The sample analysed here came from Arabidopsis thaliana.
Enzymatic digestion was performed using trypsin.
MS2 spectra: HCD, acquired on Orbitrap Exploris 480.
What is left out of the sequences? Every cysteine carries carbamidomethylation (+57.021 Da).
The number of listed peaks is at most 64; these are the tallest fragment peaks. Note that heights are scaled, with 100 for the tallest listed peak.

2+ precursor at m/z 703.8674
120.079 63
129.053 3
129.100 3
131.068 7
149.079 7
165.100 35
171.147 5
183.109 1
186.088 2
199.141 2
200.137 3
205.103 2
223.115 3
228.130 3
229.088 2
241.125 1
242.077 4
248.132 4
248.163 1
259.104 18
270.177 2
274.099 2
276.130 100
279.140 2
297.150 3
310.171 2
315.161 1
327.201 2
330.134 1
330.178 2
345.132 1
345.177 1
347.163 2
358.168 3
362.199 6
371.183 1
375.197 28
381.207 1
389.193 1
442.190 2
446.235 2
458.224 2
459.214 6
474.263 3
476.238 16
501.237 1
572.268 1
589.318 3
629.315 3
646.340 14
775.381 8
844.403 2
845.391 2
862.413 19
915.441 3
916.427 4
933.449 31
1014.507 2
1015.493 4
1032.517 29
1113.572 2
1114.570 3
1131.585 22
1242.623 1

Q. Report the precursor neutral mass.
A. The value is 1405.720 Da, the product of (m/z − 1.00728) and 2.

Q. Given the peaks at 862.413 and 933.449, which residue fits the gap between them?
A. The spacing comes out at 71.036. That corresponds to alanine (A), residue mass 71.037.

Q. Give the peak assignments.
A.
120.079	F immonium
129.100	y1-H2O
171.147	int VV-CO
199.141	int VV
200.137	int QV-CO
228.130	int QV
229.088	int NN
259.104	b2-NH3
270.177	int VVA
274.099	int SEG
276.130	b2
315.161	y6-NH3 2+
330.134	int NNT
358.168	b3-NH3
362.199	y3
375.197	b3
458.224	y9-H2O 2+
459.214	y4-NH3
474.263	b4
476.238	y4
589.318	y5
629.315	y6-NH3
646.340	y6
775.381	y7
844.403	y8-H2O
845.391	y8-NH3
862.413	y8
915.441	y9-H2O
916.427	y9-NH3
933.449	y9
1014.507	y10-H2O
1015.493	y10-NH3
1032.517	y10
1113.572	y11-H2O
1114.570	y11-H2O isotope
1131.585	y11
1242.623	y12-NH3

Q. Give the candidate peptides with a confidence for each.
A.
1. FQVVASEGINNTK, 99%